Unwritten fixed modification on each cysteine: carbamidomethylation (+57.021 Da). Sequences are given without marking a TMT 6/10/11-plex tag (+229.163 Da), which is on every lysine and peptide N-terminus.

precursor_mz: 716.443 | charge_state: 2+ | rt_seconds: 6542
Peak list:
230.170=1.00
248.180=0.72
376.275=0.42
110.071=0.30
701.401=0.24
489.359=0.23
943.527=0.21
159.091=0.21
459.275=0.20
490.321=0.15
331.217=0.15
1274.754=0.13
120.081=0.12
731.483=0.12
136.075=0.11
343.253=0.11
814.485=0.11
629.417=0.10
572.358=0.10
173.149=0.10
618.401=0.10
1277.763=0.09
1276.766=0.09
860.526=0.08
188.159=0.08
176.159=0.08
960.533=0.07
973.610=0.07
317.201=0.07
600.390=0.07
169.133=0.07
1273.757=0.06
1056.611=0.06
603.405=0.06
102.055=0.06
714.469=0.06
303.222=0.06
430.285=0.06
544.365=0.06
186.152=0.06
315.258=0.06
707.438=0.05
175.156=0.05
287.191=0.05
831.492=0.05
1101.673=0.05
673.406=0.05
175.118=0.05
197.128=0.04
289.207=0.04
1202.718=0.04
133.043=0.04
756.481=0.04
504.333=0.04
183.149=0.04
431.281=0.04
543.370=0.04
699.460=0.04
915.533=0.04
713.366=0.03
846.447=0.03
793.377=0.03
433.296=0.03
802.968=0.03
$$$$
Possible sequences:
- TQLELELK: high, 99%
Modifications: only the fixed ones; Elemental formula: C59[13C]8H116N12[15N]2O19; Monoisotopic mass: 1430.8750 Da; Share of listed intensity explained: 49%; Bonds covered: 7 of 7; Neutral mass: 1430.871 Da; Stretches of unproven order: none
Matched peaks: 376.275 (y1); 489.359 (y2); 618.401 (y3); 731.483 (y4); 860.526 (y5); 973.610 (y6); 1101.673 (y7); 331.217 (b1); 459.275 (b2); 572.358 (b3); 701.401 (b4); 814.485 (b5); 943.527 (b6); 1056.611 (b7); 600.390 (y3-H2O); 303.222 (a1); 431.281 (a2); 544.365 (a3); 673.406 (a4); 915.533 (a6); 707.438 (prec-H2O++); 102.055 (immonium E); 230.170 (cleaved tag)

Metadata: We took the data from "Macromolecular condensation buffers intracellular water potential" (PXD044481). Material from Mus musculus was analysed. The sample: material: primary lung fibroblasts; tmt channels: control, hypoosmotic, hyperosmotic, low temperature, high temperature (duplicates) mixed in one run. Digested with trypsin. The spectra come from Q Exactive, and fragmentation was by HCD.